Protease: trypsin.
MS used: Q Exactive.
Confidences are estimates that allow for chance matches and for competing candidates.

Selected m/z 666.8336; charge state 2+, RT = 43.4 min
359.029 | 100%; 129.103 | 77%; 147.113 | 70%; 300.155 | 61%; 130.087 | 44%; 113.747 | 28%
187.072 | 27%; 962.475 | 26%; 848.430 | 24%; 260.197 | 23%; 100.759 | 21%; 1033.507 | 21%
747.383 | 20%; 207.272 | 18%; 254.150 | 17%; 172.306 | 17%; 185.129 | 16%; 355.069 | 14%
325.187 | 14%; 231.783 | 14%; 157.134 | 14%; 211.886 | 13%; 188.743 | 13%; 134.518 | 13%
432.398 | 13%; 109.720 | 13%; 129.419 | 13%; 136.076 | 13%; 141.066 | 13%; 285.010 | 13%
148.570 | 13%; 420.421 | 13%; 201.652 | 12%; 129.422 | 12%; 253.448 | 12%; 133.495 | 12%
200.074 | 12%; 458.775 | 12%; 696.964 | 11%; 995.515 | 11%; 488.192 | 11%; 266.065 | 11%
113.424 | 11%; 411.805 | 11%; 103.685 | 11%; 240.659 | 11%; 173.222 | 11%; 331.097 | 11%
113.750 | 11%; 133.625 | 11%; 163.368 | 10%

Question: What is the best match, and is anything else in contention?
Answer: ADLANTC[Carbamidomethyl]NNVIK, very strong, 99%

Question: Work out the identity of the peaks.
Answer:
129.10,y1-H2O
130.09,y1-NH3
147.11,y1
187.07,b2
260.20,y2
300.16,b3
488.19,internal C[Carbamidomethyl]NNV
747.38,y6
848.43,y7
962.48,y8
1033.51,y9